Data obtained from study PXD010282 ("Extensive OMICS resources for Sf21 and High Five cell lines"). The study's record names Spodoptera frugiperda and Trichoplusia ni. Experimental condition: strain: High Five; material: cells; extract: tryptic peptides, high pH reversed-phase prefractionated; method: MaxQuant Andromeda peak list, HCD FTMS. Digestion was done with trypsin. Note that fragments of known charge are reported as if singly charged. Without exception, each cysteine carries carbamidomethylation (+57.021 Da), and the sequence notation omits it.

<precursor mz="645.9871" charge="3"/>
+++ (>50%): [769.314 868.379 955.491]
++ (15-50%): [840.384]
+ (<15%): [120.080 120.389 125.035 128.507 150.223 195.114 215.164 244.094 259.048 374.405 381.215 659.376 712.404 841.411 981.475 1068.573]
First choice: [Gln->pyro-Glu]-QRDEAEGVINEAFLAYK (90%)
Mods: cyclisation to pyroglutamate on the N-terminus | Error: +1.1 ppm | Intensity explained: 84% | From protein: Brain tumor protein-like (LOC113508404, A0A7E5X1Z5) | Protein positions: 256-272
Peak assignments:
mz,ion
381.215,y3+
712.404,y6+
955.491,y8+
1068.573,y9+
769.314,b7+
868.379,b8+
981.475,b9+
840.384,a8+
244.094,internal NE
120.080,imm(F)